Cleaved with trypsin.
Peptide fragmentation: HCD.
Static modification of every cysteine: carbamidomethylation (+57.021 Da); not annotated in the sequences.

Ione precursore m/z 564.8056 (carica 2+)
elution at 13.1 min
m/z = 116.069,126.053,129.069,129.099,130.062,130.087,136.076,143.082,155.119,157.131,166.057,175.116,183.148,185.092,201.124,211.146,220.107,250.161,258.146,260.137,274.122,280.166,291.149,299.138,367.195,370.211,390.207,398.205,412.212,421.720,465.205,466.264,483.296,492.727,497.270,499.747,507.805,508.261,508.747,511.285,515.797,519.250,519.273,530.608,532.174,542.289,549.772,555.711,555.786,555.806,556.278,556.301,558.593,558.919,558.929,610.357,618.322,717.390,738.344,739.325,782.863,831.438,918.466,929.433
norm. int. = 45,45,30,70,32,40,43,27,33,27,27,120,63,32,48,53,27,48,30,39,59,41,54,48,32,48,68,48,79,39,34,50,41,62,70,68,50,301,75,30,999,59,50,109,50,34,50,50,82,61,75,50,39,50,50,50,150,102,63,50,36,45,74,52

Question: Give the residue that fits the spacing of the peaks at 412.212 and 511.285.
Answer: The observed gap, 99.073, agrees with the residue mass of valine (V), 99.068.

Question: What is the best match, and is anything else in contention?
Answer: LPSNVVEGSAR
Confidence in the match: confident

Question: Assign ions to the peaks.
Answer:
175.116: y(1)+
183.148: a(2)+
211.146: b(2)+
280.166: b(3)-H2O+
299.138: internal PSN
390.207: y(4)+
398.205: internal PSNV
412.212: b(4)+
497.270: internal PSNVV
499.747: y(10)-NH3++
508.261: y(10)++
511.285: b(5)+
519.250: y(5)+
555.806: prec-H2O++
556.301: prec-NH3++
610.357: b(6)+
618.322: y(6)+
717.390: y(7)+
831.438: y(8)+
918.466: y(9)+